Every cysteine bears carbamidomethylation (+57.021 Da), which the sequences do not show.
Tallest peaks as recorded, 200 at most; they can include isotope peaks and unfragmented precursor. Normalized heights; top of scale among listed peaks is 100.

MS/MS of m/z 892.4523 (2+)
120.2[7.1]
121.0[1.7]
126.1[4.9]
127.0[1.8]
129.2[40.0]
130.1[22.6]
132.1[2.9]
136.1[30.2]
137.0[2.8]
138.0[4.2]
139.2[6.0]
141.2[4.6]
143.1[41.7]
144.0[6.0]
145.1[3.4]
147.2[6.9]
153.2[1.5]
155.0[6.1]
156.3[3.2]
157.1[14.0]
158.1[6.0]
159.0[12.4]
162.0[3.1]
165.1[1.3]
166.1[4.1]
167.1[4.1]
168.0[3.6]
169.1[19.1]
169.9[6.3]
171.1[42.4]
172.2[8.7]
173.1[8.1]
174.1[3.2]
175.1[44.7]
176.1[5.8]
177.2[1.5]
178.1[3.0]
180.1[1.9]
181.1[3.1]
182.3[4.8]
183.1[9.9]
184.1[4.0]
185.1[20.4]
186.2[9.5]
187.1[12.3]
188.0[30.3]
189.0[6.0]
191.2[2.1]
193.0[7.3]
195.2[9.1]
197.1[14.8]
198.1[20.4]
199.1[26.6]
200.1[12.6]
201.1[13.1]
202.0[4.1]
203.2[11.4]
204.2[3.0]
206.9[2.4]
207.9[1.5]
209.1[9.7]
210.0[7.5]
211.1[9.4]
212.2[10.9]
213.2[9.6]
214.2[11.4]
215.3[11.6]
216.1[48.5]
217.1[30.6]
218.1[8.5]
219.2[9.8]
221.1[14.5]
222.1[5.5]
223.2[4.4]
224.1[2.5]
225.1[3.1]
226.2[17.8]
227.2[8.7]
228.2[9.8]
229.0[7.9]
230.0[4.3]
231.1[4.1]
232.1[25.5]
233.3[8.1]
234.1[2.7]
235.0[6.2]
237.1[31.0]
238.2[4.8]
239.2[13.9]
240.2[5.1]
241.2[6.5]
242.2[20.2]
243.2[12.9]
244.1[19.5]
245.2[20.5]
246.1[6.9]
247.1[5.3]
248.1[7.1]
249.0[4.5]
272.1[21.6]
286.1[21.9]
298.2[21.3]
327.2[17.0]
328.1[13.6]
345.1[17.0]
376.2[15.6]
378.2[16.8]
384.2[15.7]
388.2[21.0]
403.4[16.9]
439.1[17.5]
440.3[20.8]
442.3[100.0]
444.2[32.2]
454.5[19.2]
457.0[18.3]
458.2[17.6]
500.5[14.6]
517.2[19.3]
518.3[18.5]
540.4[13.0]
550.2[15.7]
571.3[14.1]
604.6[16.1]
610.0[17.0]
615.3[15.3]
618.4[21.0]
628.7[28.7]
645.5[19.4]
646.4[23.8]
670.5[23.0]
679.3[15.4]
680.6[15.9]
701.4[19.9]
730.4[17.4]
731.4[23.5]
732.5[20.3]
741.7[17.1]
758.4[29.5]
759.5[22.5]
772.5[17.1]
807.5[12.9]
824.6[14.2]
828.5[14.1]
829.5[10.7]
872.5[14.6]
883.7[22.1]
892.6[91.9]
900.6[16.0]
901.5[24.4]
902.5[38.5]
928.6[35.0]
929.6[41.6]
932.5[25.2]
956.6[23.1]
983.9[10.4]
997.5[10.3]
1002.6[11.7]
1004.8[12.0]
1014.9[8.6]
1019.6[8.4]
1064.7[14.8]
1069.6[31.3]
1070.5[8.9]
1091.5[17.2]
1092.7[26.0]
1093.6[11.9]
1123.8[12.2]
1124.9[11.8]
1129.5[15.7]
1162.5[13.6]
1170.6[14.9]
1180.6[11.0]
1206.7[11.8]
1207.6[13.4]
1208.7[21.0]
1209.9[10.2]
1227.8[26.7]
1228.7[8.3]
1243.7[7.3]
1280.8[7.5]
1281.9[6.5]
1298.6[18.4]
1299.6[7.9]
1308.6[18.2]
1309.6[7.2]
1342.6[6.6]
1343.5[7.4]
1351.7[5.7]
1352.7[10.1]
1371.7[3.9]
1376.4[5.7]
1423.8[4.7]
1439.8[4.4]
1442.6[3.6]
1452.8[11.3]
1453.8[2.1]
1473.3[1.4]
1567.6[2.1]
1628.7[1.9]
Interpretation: AVDSLAGTHFDIDGPLR
Reliability: very high
Elemental formula: C78H122N22O26 | Precursor mass error: -0.0 ppm | Intensity explained: 17% | Cleavages seen: 9 of 16 | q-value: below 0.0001 | Precursor neutral mass: 1782.890 Da | Order not shown by the fragments: A1-V2, S4-L5, A6-G7, F10-D11, I12-D13, G14-L16
Peaks accounted for:
175.1: y1
442.3: y4
670.5: y6
932.5: y8
1069.6: y9
1170.6: y10
1298.6: y12
807.5: y15^2
171.1: b2
286.1: b3
1342.6: b13
540.4: y5-17
153.2: b2-18
143.1: a2
1371.7: a14
1227.8: y11 or b12
883.7: precursor-18^2
120.2: imm F
1070.5: y9 13C
1299.6: y12 13C

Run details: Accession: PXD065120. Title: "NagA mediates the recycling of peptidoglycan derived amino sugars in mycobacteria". Sampled organism(s): Mycolicibacterium smegmatis. Sample details: material: whole cells; medium: Middlebrook 7H9; time: mid-exponential phase (OD600 0.8); genotype: wild type. The proteins were cleaved with trypsin. Instrument of acquisition: Orbitrap Fusion. Fragments were measured at unit resolution, so match them within 0.5 m/z.